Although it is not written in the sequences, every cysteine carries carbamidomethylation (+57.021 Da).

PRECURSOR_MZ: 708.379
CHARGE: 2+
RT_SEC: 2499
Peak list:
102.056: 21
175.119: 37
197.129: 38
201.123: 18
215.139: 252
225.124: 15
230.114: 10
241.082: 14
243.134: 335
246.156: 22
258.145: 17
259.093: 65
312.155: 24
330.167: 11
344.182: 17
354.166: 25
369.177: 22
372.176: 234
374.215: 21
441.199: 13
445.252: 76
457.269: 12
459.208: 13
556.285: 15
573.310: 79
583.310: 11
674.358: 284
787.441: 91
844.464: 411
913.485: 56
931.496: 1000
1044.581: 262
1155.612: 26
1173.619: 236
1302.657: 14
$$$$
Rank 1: LEEISGLTQAQAR
Probability correct: 99%
Mods: none
Theoretical neutral mass: 1414.7416 Da
Share of listed intensity explained: 97%
From protein: Ribonuclease Y (rny, A0A0B7GVG2)
Location: 135-147
Explained peaks:
y1 175.119
y2 246.156
y3 374.215
y4 445.252
y5 573.310
y6 674.358
y7 787.441
y8 844.464
y9 931.496
y10 1044.581
y11 1173.619
y12 1302.657
b2 243.134
b3 372.176
y5-NH3 556.285
y9-H2O 913.485
y11-H2O 1155.612
b2-H2O 225.124
b3-H2O 354.166
a2 215.139
a3 344.182
IS internal 201.123
TQ internal 230.114
EE-H2O internal 241.082
ISG internal 258.145
EE internal 259.093
EIS-H2O internal 312.155
EIS internal 330.167
EEIS internal 459.208
immonium E 102.056

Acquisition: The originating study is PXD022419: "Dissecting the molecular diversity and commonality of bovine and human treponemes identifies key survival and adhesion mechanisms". Sample details: organism: Treponema phagedenis; material: cell pellet. Proteolysis: trypsin. Data acquired on Q Exactive.